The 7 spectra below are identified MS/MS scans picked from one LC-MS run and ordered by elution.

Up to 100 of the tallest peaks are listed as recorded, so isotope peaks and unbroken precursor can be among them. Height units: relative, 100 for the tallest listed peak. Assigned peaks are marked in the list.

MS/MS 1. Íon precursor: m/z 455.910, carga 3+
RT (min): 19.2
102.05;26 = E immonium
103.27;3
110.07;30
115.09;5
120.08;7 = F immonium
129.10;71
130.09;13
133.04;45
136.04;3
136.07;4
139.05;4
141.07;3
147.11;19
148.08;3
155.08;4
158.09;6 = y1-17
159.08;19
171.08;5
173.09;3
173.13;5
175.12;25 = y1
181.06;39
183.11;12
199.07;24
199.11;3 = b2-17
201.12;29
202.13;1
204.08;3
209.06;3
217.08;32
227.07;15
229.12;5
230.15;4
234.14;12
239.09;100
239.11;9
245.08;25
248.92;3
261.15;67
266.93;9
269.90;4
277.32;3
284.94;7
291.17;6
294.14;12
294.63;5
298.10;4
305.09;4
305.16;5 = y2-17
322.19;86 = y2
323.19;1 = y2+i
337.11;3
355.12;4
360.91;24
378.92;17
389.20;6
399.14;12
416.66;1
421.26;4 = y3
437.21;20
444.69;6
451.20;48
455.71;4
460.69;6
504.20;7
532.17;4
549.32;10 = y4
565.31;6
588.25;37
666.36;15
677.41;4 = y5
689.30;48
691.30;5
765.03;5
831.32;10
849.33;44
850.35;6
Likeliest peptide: KSGGETEKQVFR [very likely]
Calculated monoisotopic mass: 1364.7048 Da; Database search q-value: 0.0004
Probably co-isolated: EDLSAC(cam)THC(cam)GSK (3+, m/z 455.52): y1 = 147.11, y2 = 234.14, b2 = 245.08, y3 = 291.17, y4 = 451.20, y5 = 588.25, y6 = 689.30, y7 = 849.33

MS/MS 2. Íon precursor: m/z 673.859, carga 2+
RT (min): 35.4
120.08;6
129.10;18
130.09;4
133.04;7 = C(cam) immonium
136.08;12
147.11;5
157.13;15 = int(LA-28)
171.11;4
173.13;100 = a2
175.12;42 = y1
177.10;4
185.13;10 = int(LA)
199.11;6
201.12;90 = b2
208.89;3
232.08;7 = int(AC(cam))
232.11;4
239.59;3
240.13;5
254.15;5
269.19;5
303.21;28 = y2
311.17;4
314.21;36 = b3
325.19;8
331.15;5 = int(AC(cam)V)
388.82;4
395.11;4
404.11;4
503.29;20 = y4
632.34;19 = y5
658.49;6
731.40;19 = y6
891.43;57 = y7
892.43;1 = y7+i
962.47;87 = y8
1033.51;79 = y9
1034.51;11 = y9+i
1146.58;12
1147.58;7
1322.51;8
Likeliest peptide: SLLAAC(cam)VEAEKR [near certain]
Calculated monoisotopic mass: 1345.7024 Da; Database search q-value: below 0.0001

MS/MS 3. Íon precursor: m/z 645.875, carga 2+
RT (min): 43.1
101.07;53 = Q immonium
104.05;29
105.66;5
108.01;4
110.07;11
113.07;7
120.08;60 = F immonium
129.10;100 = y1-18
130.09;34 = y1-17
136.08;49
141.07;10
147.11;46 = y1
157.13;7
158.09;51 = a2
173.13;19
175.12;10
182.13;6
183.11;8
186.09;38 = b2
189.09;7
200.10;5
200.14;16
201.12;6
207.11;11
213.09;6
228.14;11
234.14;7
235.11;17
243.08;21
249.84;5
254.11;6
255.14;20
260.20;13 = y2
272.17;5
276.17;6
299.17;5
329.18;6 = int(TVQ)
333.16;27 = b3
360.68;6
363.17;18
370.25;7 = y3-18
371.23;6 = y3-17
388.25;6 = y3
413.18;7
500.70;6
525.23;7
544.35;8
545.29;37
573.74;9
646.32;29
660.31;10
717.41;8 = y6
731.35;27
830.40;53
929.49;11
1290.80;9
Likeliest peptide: NAFKLETVQIK [near certain]
Calculated monoisotopic mass: 1289.7343 Da; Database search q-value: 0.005; Protein: V-type ATP synthase subunit D (FUT82_04625, A0AAE6IT00)
Probably co-isolated: YAQVVADIC(cam)PR (2+, m/z 646.33): y1 = 175.12, b2 = 235.11, y2 = 272.17, b3 = 363.17, y4 = 545.29, y5 = 660.31, y6 = 731.35

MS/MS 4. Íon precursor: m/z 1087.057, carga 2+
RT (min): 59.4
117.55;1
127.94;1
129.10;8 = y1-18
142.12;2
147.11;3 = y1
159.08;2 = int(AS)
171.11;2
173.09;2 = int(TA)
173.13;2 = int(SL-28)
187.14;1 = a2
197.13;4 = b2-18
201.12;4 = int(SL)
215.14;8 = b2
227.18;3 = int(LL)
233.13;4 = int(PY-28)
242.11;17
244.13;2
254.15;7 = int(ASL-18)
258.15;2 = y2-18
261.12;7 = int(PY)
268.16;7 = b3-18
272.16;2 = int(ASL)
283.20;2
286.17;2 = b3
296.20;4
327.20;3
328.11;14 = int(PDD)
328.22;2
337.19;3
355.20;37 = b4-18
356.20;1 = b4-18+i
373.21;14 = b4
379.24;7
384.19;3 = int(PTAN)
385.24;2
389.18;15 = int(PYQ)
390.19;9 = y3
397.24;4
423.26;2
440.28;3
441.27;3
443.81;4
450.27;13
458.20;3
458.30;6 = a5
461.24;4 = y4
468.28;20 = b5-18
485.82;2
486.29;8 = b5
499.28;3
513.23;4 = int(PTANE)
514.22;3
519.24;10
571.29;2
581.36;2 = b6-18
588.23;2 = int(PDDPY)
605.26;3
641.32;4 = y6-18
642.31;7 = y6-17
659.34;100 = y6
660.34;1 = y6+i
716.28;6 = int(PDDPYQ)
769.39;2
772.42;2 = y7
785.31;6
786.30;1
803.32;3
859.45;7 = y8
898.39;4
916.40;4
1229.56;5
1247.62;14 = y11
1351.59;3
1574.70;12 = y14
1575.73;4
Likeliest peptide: ITASLLPDDPYQSIPTANEK [near certain]
Calculated monoisotopic mass: 2172.0950 Da; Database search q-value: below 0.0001; Protein: Metalloprotease TldD/E C-terminal domain-containing protein (FUT82_12650, A0A0B7GWA9)

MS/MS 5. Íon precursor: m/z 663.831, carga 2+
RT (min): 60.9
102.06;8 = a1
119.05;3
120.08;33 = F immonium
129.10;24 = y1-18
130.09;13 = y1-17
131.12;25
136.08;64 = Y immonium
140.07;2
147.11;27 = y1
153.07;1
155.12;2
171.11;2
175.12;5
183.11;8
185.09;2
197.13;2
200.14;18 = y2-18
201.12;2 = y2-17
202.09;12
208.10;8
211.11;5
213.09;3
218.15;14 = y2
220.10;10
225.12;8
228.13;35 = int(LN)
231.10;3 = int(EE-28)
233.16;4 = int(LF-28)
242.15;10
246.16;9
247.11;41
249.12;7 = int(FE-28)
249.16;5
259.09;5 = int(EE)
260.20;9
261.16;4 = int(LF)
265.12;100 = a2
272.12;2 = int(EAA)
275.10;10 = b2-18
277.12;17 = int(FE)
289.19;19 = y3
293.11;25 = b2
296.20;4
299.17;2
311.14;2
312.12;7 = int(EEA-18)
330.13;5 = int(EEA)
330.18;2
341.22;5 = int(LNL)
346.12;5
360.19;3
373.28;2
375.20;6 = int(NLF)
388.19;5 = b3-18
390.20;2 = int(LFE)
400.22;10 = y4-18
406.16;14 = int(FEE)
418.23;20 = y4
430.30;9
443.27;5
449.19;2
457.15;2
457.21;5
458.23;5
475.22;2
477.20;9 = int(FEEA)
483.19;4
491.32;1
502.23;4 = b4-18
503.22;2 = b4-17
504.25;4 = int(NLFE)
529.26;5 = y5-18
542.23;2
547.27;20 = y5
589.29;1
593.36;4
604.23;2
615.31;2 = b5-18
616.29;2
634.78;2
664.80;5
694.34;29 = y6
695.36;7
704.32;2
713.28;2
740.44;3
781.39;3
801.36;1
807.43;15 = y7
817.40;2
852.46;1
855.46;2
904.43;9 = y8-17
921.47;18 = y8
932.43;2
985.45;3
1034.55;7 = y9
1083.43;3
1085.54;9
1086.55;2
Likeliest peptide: EYLNLFEEAAK [near certain]
Calculated monoisotopic mass: 1325.6503 Da; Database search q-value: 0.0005; Protein: Cytidine deaminase (cdd, A0A0B7GU27)
Probably co-isolated: LQTEDFYGILK (2+, m/z 663.85): b2 = 242.15, y2 = 260.20, y3 = 373.28, y4 = 430.30, y5 = 593.36, y6 = 740.44, y7 = 855.46

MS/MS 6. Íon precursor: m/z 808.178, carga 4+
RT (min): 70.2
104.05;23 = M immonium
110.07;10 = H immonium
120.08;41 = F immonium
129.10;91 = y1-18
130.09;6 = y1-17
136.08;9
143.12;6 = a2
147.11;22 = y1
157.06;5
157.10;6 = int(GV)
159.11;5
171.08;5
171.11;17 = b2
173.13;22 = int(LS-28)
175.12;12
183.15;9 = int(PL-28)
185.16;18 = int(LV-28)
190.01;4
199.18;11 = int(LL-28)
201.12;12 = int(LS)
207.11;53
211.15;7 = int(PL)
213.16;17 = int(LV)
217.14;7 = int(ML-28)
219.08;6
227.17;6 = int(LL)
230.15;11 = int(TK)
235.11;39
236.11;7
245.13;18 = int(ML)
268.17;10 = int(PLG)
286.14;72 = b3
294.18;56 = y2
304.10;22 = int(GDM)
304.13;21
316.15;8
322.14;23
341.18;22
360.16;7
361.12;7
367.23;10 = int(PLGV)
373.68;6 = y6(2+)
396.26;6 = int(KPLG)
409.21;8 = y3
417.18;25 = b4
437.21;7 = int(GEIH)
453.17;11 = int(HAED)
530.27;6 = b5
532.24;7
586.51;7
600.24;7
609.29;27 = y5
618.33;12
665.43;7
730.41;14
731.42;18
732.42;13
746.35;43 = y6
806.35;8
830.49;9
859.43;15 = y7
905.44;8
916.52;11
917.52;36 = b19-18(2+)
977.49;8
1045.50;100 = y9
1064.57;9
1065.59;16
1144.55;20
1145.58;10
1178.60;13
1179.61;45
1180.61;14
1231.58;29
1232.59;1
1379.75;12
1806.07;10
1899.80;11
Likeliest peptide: IGDMLVLTKPLGVGLLSSGM(ox)SVGEIHAEDFK [very likely]
Calculated monoisotopic mass: 3228.6774 Da; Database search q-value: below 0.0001; Protein: Selenide, water dikinase (selD, A0A0B7GWY0)

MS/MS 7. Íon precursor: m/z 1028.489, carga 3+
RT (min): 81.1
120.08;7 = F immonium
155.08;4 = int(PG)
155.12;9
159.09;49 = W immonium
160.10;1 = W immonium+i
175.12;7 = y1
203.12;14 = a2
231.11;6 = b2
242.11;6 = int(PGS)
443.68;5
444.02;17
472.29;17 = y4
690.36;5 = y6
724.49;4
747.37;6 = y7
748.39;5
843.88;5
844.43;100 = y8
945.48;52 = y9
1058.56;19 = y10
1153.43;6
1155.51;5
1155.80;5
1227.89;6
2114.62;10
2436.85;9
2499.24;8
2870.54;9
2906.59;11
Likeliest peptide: VMWC(cam)FYEHPAIDFTDIITPGSMPSLR [very likely]
Calculated monoisotopic mass: 3082.4391 Da; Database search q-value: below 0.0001

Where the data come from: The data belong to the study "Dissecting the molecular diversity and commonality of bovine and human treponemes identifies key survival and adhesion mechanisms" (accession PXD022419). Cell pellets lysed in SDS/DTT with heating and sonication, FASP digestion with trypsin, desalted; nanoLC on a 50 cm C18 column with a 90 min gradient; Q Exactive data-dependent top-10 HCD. Conditions of this sample: material: cell pellet. Proteins were digested with trypsin. Acquisition was done on Q Exactive.